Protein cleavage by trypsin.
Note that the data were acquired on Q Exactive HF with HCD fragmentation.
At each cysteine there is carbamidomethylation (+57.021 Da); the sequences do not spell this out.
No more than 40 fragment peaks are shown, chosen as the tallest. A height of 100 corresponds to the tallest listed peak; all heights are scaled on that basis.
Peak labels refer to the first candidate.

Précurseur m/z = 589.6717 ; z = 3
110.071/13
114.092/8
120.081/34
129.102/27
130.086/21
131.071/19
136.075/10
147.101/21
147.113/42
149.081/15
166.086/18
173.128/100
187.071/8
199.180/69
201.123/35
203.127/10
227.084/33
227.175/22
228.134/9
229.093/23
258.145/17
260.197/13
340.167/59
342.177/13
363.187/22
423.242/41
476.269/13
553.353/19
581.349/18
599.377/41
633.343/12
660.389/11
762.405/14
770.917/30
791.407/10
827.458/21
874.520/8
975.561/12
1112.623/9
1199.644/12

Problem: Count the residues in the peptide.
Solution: It has 16 residues.

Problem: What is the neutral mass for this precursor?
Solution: (m/z − 1.00728) × 3 = 1765.993 Da.

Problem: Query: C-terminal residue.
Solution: K (lysine).

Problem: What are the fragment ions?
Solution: y1 147.113, y3 363.187, y4 476.269, y6 660.389, y8 874.520, y9 975.561, y10 1112.623, y11 1199.644, y14 2+ 770.917, y15 2+ 827.458, b2 227.175, y1-H2O 129.102, y1-NH3 130.086, y2-H2O 258.145, y14-NH3 2+ 762.405, a2 199.180, internal-LNN 342.177, Imm-H 110.071

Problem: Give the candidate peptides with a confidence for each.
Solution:
* ILNNLSHTTIAILSEK (high, 99%)

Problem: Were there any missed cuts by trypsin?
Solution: None.

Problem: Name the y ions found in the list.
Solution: y1, y3, y4, y6, y8, y9, y10, y11, y14 and y15.

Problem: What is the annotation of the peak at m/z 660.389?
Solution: Ion y6 is the peak at m/z 660.389: the last 6 residues (AILSEK), charge 1+.

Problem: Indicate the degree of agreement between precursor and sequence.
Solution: We calculate m/z 589.6719, so the error is -0.3 ppm.